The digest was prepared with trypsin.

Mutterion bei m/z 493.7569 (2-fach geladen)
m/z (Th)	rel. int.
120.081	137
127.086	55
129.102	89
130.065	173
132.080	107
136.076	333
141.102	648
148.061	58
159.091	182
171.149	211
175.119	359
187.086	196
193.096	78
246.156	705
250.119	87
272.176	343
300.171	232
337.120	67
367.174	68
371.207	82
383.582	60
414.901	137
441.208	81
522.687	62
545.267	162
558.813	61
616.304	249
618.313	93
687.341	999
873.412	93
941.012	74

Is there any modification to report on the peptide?
No, nothing to report.

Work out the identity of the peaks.
175.119 y1 +R; 246.156 y2 +A; 545.267 y5 +SPD; 616.304 y6 +A; 687.341 y7 +A; 873.412 y8 +W; 300.171 b2 +LW; 371.207 b3 +A; 441.208 y4-NH3; 272.176 a2; 159.091 imm(W)

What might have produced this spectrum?
LWAASPDAR
Confidence in the match: confident

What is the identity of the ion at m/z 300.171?
mz=300.171; ion=b2; description=the first 2 residues (LW), charge 1+